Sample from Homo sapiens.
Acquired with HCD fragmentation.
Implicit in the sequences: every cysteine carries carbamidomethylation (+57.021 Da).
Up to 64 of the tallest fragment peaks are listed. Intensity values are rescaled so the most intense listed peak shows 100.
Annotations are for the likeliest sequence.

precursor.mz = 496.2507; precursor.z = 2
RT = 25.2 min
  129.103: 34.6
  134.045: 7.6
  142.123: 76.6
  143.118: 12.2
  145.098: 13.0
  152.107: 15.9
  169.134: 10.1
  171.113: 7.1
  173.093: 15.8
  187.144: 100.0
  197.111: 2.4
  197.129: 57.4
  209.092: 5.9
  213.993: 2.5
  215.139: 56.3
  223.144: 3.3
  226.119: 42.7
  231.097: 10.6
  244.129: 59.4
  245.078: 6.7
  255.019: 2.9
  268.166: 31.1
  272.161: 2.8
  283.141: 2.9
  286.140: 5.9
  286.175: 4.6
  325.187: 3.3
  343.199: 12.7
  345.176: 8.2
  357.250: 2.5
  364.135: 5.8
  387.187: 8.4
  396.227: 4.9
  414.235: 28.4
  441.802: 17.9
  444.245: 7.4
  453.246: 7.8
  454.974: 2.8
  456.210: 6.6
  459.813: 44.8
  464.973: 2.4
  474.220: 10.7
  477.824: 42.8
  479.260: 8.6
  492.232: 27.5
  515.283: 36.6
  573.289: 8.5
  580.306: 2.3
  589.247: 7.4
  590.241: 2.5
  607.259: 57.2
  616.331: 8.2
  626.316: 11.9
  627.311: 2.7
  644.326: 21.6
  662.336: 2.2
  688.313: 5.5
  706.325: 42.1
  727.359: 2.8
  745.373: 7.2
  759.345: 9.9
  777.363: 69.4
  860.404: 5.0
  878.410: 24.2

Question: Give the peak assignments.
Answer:
| m/z | ion |
|---|---|
| 134.045 | y1 +D |
| 364.135 | y3 +TE |
| 492.232 | y4 +K |
| 607.259 | y5 +D |
| 706.325 | y6 +V |
| 777.363 | y7 +A |
| 878.410 | y8 +T |
| 215.139 | b2 +IT |
| 286.175 | b3 +A |
| 245.078 | y2-H2O |
| 474.220 | y4-H2O |
| 589.247 | y5-H2O |
| 688.313 | y6-H2O |
| 759.345 | y7-H2O |
| 860.404 | y8-H2O |
| 197.129 | b2-H2O |
| 268.166 | b3-H2O |
| 187.144 | a2 |
| 143.118 | internal-AV-CO |
| 145.098 | internal-TA-CO |
| 171.113 | internal-AV |
| 173.093 | internal-TA |
| 231.097 | internal-TE |
| 244.129 | internal-DK |
| 272.161 | internal-TAV |
| 286.140 | internal-AVD |
| 343.199 | internal-VDK |
| 345.176 | internal-DKT |
| 387.187 | internal-TAVD |
| 414.235 | internal-AVDK |
| 444.245 | internal-VDKT |

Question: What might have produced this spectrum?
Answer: ITAVDKTED - secure

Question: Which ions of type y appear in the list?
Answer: y1, y3, y4, y5, y6, y7 and y8.

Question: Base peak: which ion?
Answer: m/z 187.144 is assigned as a2, that is, the first 2 residues (IT), charge 1+, minus CO.